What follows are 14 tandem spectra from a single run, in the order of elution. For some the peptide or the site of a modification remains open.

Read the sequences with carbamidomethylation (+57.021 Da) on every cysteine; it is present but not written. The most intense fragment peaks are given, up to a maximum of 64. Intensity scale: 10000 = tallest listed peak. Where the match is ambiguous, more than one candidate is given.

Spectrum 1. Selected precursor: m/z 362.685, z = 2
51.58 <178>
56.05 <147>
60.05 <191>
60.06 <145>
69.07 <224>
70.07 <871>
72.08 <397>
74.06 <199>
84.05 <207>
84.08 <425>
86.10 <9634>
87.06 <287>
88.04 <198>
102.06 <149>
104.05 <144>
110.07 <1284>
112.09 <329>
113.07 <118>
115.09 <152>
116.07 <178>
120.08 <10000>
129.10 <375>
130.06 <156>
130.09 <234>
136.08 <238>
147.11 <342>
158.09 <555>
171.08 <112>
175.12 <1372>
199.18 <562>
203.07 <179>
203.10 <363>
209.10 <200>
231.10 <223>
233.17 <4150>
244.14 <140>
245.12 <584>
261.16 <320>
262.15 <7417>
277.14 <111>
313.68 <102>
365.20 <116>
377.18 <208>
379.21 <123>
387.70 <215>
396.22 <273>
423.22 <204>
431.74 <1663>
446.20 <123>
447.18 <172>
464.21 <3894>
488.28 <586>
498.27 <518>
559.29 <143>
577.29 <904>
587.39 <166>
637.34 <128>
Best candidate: unidentified

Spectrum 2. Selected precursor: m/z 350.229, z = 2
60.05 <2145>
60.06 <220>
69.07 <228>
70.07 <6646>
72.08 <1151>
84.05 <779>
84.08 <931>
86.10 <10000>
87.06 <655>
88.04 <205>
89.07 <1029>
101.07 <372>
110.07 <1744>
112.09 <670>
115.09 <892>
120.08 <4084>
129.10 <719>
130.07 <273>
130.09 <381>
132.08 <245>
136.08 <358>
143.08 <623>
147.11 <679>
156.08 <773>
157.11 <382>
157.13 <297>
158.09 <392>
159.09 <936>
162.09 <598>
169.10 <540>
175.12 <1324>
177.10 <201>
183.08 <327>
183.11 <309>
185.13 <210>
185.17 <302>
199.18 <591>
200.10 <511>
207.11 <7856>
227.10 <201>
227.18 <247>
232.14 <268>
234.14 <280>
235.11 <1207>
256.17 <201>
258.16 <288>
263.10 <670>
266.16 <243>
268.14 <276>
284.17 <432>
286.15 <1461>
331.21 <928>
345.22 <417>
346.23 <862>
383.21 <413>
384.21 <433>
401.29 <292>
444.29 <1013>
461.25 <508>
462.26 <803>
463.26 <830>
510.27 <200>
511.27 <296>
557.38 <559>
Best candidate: AALLVGR
Estimated probability: 70%
Explained peaks: 175.12 (y1), 232.14 (y2), 331.21 (y3), 444.29 (y4), 557.38 (y5), 143.08 (b2), 256.17 (b3), 157.11 (y1-H2O), 158.09 (y1-NH3), 115.09 (a2), 72.08 (Imm-V), 86.10 (Imm-L/I), 112.09 (Imm-R-NH3)

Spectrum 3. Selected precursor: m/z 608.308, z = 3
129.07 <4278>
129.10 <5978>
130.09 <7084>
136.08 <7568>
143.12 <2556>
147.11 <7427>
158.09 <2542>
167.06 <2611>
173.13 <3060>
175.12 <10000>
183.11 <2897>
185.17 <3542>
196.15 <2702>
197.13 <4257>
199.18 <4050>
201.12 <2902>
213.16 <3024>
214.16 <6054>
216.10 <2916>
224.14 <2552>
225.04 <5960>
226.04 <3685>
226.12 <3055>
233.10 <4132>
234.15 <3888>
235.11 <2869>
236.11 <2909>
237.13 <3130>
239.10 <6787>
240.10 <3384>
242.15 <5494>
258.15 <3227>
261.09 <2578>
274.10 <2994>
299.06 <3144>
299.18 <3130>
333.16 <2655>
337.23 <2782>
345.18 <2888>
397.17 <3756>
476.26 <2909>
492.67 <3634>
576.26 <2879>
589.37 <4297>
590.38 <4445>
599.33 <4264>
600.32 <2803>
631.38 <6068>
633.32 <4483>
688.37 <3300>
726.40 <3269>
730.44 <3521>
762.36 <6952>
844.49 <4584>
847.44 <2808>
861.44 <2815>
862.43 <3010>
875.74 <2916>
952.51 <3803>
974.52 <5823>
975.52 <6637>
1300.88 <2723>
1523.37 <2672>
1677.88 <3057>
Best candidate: unidentified

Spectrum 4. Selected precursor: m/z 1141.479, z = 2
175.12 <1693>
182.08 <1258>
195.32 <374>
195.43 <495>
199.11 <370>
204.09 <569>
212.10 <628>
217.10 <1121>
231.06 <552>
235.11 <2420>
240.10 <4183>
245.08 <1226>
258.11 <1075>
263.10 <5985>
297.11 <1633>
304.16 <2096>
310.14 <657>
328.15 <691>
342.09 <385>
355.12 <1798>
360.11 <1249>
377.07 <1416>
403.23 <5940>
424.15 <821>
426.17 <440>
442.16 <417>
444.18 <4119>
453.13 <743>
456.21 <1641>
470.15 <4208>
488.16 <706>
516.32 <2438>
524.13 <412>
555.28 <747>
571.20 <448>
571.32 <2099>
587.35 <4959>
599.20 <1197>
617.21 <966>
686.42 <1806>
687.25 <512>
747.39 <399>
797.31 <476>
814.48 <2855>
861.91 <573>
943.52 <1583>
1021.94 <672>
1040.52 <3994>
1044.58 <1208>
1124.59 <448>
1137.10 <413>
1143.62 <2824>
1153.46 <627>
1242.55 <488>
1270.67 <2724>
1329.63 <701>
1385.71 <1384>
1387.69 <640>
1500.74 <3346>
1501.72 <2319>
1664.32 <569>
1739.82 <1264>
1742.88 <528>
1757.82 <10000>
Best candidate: not identified

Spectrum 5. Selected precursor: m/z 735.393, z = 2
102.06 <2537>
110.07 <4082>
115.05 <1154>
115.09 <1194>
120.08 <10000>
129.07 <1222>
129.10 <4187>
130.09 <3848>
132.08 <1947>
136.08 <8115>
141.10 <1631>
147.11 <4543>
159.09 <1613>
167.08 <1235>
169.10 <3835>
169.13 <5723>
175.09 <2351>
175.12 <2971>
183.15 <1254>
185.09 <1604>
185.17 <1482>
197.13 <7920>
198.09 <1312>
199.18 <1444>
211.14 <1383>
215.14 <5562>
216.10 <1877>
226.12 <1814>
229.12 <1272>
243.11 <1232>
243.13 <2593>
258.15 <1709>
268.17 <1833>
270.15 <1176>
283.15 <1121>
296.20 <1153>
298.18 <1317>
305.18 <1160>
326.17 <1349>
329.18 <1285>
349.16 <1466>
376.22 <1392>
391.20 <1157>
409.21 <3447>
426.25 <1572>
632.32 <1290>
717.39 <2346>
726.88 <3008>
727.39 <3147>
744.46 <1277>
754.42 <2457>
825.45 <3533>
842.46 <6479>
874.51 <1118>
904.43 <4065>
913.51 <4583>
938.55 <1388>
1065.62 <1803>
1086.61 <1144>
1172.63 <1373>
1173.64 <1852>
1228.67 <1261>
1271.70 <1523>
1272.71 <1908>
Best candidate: unknown

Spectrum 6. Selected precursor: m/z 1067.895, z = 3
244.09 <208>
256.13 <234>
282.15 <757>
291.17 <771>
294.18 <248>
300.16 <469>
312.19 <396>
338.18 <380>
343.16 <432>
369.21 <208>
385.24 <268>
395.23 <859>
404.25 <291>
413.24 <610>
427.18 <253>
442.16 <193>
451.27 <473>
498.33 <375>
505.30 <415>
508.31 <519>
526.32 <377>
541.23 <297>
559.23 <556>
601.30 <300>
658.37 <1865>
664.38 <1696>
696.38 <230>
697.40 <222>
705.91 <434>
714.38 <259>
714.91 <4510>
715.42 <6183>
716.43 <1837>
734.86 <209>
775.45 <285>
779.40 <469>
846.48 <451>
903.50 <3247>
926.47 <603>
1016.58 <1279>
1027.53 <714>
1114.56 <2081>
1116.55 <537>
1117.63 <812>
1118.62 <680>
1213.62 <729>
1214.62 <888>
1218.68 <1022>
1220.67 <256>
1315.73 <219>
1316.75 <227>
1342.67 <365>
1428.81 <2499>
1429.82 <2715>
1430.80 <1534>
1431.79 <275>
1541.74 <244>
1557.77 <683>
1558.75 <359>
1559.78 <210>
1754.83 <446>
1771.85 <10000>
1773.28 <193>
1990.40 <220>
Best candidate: none found

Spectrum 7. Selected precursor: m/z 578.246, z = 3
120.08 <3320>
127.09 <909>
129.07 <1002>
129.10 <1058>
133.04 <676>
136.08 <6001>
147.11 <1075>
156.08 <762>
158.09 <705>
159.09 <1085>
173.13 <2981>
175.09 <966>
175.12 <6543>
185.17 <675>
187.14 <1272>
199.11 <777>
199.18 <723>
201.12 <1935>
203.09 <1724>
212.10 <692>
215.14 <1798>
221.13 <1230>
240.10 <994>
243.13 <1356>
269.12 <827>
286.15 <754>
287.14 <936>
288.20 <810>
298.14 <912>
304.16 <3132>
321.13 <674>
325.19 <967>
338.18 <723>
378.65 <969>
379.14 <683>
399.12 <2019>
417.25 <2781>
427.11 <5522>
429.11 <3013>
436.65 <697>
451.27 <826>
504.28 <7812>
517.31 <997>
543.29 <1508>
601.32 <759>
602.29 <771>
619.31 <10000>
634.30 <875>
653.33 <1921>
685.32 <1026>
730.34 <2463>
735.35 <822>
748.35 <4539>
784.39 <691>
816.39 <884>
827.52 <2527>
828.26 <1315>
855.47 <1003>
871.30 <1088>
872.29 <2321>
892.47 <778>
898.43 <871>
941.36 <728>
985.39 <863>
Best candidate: unknown

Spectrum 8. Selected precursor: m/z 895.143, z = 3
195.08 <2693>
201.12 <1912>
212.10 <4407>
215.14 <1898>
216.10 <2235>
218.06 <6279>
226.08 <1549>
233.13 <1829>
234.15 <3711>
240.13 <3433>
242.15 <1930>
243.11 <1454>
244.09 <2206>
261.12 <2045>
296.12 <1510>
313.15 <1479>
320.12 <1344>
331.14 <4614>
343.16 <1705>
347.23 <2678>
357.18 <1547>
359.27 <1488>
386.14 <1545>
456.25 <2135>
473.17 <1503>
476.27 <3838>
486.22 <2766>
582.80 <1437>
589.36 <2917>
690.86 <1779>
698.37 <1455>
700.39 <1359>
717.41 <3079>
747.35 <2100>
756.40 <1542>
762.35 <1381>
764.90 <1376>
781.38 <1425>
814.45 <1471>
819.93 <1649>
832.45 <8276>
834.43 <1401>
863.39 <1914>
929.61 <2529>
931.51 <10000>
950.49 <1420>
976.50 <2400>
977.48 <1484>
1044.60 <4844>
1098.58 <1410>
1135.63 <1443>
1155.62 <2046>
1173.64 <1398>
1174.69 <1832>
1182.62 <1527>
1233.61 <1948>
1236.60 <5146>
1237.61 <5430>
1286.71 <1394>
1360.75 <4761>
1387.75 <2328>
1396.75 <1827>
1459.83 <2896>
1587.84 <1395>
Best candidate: no peptide assigned
Part of the spectrum fits: GCIVDANMSALSLVIVK/2 at m/z 895.48, with 218.06 (b2), 331.14 (b3), 359.27 (y3), 929.61 (y9), 1174.69 (y11), 1360.75 (y13)

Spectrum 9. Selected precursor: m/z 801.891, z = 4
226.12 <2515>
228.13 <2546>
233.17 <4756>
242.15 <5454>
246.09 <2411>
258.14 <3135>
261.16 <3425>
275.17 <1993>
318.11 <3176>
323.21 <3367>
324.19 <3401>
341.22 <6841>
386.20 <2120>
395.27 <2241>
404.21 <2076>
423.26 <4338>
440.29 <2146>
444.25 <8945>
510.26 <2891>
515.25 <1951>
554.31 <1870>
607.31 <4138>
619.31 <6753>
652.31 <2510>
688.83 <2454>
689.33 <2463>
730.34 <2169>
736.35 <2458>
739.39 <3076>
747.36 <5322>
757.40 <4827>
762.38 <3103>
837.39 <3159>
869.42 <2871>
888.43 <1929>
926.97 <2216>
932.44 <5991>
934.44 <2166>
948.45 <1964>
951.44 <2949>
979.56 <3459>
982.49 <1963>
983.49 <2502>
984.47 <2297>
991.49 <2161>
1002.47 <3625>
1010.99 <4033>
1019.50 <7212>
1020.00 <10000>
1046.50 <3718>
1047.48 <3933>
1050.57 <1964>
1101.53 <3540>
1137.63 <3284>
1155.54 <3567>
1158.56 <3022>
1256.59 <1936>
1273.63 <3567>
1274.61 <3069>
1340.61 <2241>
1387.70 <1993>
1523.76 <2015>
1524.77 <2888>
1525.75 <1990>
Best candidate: no reliable match
Part of the spectrum fits: QLVVMGEMNYGENTIHININGQQSQEQK/4 at m/z 801.39, with 242.15 (b2), 275.17 (y2), 341.22 (b3), 404.21 (y3), 440.29 (b4), 619.31 (y5), 747.36 (y6), 757.40 (b7), 888.43 (b8), 932.44 (y8), 1002.47 (b9), 1523.76 (y13)

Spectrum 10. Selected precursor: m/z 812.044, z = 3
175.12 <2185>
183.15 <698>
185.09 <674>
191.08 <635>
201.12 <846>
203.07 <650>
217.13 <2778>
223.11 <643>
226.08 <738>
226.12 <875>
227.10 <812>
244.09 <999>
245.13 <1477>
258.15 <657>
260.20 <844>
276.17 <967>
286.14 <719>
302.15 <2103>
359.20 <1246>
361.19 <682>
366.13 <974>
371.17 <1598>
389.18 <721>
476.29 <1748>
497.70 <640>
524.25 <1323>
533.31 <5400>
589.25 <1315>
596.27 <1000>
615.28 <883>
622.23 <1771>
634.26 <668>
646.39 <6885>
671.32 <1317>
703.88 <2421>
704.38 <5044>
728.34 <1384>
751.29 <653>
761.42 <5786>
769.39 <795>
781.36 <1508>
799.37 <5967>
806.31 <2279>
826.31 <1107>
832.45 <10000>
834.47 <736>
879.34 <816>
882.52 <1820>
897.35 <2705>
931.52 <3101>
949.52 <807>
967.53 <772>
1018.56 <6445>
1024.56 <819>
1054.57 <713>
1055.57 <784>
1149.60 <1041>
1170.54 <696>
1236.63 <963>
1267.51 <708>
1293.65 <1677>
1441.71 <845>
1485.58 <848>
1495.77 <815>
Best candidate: none found

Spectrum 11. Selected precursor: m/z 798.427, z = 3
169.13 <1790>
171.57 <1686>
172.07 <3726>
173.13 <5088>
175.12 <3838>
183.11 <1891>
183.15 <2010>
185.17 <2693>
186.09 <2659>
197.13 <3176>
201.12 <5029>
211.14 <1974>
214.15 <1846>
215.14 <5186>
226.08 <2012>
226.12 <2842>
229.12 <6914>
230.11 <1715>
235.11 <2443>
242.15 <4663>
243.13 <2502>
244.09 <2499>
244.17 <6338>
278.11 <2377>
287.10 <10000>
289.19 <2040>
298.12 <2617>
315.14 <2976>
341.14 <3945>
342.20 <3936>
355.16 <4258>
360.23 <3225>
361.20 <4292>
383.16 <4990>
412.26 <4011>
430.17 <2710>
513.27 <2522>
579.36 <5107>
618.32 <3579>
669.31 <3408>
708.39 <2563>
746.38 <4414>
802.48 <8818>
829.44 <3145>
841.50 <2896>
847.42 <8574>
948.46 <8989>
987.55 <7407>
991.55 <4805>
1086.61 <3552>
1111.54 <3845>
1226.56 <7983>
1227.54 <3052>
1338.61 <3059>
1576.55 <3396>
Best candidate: not identified

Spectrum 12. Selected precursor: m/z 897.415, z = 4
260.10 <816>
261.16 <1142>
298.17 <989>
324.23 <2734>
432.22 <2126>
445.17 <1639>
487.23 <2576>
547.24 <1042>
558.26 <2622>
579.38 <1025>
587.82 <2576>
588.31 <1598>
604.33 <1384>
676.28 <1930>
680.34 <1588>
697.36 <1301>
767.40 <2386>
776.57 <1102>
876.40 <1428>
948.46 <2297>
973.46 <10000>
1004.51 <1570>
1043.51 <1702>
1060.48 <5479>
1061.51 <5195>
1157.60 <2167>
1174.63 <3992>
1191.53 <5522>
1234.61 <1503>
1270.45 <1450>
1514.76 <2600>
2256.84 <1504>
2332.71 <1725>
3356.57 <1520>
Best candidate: none found

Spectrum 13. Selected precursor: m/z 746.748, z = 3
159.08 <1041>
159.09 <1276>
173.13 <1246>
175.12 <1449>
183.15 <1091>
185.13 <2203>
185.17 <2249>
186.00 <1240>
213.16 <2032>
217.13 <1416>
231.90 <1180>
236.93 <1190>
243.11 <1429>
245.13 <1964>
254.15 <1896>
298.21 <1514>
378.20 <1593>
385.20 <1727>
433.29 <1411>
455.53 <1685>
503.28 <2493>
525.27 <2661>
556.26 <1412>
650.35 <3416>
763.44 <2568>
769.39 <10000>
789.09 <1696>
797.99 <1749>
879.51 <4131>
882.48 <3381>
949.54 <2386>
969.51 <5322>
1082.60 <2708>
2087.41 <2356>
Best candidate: unknown
Part of the spectrum fits: GVNQTASILGTLISLPFFGSSK/3 at m/z 746.41, with 378.20 (y4), 525.27 (y5), 769.39 (y7), 882.48 (y8), 969.51 (y9), 1082.60 (y10)

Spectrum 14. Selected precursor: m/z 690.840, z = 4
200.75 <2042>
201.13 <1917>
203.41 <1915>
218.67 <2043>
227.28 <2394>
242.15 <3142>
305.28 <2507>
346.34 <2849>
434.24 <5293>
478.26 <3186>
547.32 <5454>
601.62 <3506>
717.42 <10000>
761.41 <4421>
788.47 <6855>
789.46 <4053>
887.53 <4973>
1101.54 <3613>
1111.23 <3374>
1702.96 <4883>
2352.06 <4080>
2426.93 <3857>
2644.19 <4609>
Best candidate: none found

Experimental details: Digestion: trypsin. Fragmentation used: HCD.